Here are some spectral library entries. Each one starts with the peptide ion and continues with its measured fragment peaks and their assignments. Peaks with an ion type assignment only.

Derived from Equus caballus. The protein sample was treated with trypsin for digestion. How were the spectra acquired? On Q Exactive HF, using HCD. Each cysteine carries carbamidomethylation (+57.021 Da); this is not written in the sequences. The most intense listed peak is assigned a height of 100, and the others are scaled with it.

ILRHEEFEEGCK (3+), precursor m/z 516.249
102.06 = 25 = imm. E, 110.07 = 23 = imm. H, 112.09 = 5 = imm. R-NH3, 120.08 = 26 = imm. F, 129.10 = 100 = y1-H2O
130.09 = 37 = y1-NH3, 133.04 = 13 = imm. C(cam), 147.11 = 38 = y1, 199.18 = 8 = a2, 307.14 = 11 = y2
325.19 = 15 = b5++, 364.16 = 22 = y3, 383.28 = 11 = b3, 389.71 = 23 = b6++, 463.25 = 8 = b7++
475.20 = 8 = y4-H2O, 493.21 = 15 = y4, 520.34 = 15 = b4, 527.77 = 8 = b8++, 536.29 = 6 = int LRHE
604.23 = 8 = y5-H2O, 622.24 = 13 = y5, 649.37 = 6 = b5, 660.78 = 10 = y10++, 717.33 = 23 = y11++
769.32 = 14 = y6, 778.42 = 13 = b6
Reliability: very high